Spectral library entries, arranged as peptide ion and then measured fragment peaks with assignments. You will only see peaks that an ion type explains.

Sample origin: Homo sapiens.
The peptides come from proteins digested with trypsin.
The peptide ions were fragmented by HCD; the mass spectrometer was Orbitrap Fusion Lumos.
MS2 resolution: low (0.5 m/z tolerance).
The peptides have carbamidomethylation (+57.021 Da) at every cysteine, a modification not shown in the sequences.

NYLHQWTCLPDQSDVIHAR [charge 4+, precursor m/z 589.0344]
569.4 = 100.0 "y10++"
1040.6 = 57.9 "y9"
250.2 = 48.7 "a2"
383.1 = 43.6 "y3"
943.5 = 40.2 "b7"
246.2 = 35.3 "y2"
1137.6 = 33.2 "y10"
842.4 = 32.6 "b6"
925.5 = 31.1 "y8"
797.4 = 27.1 "y7"
496.4 = 25.4 "y4"
908.6 = 25.2 "y8-NH3"
595.4 = 18.0 "y5"
944.4 = 15.7 "b7 iso1"
1041.6 = 14.6 "y9 iso1"
617.1 = 14.2 "y11-H2O++"
1103.5 = 13.7 "b8"
Assignment confidence: almost certain